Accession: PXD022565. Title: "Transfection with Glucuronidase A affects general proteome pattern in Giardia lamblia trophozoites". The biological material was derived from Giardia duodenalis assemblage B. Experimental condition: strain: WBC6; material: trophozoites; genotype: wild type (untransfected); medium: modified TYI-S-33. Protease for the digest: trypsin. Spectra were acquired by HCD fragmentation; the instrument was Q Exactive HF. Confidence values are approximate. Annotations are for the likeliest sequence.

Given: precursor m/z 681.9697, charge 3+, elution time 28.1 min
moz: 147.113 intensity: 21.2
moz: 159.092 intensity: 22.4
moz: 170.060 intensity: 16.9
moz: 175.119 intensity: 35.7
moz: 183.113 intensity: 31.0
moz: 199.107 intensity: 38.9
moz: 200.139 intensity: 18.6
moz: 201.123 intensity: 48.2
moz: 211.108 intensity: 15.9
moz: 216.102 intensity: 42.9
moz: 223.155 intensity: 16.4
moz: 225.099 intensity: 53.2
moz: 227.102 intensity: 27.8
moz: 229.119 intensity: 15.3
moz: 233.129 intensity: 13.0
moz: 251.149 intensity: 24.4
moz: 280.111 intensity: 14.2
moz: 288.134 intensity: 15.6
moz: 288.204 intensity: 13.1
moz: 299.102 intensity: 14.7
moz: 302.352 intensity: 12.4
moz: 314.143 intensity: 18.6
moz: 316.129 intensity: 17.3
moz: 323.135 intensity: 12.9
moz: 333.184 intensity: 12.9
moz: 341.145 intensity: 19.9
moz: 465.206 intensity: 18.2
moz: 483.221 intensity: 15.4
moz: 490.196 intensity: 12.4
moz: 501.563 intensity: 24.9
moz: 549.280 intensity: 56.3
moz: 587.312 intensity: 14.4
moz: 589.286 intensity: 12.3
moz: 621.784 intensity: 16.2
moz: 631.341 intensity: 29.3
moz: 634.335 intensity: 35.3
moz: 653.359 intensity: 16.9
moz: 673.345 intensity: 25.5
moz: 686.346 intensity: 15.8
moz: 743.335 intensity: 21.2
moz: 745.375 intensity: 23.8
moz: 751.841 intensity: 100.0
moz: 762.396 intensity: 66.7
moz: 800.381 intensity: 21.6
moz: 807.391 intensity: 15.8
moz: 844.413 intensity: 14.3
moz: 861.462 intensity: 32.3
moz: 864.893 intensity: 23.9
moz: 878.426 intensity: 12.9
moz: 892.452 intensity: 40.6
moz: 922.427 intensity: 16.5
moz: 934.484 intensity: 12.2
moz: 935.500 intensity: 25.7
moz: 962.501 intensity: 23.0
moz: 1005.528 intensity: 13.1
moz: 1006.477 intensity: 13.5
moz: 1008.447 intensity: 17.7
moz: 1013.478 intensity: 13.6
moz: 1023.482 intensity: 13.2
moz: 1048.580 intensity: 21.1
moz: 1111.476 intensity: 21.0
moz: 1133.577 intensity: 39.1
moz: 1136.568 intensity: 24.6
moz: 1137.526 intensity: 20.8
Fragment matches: 159.092 [Imm-W] | 175.119 [y1] | 288.134 [a2] | 316.129 [b2] | 490.196 [internal PYND] | 549.280 [y4] | 621.784 [y10^2+] | 686.346 [y5] | 743.335 [y12-NH3^2+] | 751.841 [y12^2+] | 800.381 [y6] | 864.893 [y14^2+] | 1013.478 [y8] | 1111.476 [y9-NH3]
Peptide: WEPEPYNDNVNHPNYR, confident, 99%
Formula: C91H122N26O29 | Precursor error: +0.1 ppm | Matched intensity: 26% | Bond coverage: 8 of 15 | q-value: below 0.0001 | Residues the ladder does not order: W1-E2, P3-E4, P5-Y6, N7-D8, N9-V10, P13-Y15